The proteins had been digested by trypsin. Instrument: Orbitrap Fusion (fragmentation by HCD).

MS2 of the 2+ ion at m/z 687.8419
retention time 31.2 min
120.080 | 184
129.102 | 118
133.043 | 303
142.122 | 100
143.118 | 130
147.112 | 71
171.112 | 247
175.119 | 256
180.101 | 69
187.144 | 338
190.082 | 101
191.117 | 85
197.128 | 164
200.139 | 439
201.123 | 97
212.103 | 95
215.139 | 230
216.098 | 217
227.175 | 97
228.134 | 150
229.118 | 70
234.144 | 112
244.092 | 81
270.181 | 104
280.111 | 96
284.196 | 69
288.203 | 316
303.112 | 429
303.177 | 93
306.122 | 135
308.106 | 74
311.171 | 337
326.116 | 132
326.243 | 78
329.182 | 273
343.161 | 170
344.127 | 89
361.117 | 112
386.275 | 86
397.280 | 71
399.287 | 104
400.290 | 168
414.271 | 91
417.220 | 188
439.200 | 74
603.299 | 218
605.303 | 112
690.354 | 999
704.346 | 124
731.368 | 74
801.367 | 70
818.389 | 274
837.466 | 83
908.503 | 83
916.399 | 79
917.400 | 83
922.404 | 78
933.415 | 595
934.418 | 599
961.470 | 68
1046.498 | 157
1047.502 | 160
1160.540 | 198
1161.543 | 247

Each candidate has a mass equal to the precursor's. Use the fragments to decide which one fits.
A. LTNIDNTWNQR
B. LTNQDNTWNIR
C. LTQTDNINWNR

Option A: LTNIDNTWNQR. Count of matched b and y ions: 11 for A, 6 for B and 3 for C.

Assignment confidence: firm
Peak identities: 175.119 is y1 | 187.144 is a2 | 197.128 is b2-H2O | 215.139 is b2 | 303.177 is y2 | 311.171 is b3-H2O | 329.182 is b3 | 343.161 is int NID | 417.220 is y3 | 603.299 is y4 | 704.346 is y5 | 801.367 is y6-NH3 | 818.389 is y6 | 933.415 is y7 | 934.418 is y7 M+1 | 1046.498 is y8 | 1047.502 is y8 M+1 | 1160.540 is y9 | 1161.543 is y9 M+1